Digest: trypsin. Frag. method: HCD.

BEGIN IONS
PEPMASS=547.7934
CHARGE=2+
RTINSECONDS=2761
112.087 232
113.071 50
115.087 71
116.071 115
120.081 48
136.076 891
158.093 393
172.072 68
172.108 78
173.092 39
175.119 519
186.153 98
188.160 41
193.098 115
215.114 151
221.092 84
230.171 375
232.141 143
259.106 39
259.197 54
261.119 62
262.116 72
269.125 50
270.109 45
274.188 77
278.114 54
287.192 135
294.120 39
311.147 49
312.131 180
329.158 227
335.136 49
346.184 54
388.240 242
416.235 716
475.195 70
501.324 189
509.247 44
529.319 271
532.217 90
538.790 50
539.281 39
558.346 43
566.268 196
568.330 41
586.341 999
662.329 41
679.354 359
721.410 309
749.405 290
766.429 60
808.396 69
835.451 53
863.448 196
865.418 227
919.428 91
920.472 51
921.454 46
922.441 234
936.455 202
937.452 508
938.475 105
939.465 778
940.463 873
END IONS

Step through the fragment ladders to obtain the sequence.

The 2+ precursor ion, m/z 547.7934, has neutral mass 1093.572 Da.

y ions in order from the C-terminus, measured from water plus a proton (19.018):
y1 175.119: +156.101 = R
y2 232.141: +57.022 = G
y3 346.184: +114.043 = N
y4 509.247: +163.063 = Y
y5 566.268: +57.021 = G
y6 679.354: +113.086 = L/I
y7 808.396: +129.042 = E
Going from the last y ion to the whole peptide (MH+): 286.18 = G with the terminal +229.16

b-ion series, N-terminus onward, starting at 1.007 (a proton):
b1 287.192: +286.185 = G with the terminal +229.16
b2 416.235: +129.043 = E
b3 529.319: +113.084 = L/I
b4 586.341: +57.022 = G
b5 749.405: +163.064 = Y
b6 863.448: +114.043 = N
b7 920.472: +57.024 = G
The gap from the last b ion to the whole peptide (MH+, less water) is 156.10, which corresponds to R

The peptide assignment is [TMT6plex]-GEIGYNGR, for which the calculated mass is 1093.572 Da. Telling L from I takes more than these masses.

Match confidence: 99%
Fragment ions: 112.09 immonium R-NH3, 136.08 immonium Y, 158.09 y1-NH3, 172.07 int NG, 175.12 y1, 193.10 int GY-CO, 215.11 y2-NH3, 221.09 int GY, 230.17 intact tag, 232.14 y2, 259.20 a1, 278.11 int YN, 287.19 b1, 329.16 y3-NH3, 335.14 int GYN, 346.18 y3, 388.24 a2, 416.24 b2, 501.32 a3, 509.25 y4, 529.32 b3, 538.79 prec-H2O(2+), 539.28 prec-NH3(2+), 558.35 a4, 566.27 y5, 568.33 b4-H2O, 586.34 b4, 662.33 y6-NH3, 679.35 y6, 721.41 a5, 749.41 b5, 808.40 y7, 835.45 a6, 863.45 b6, 920.47 b7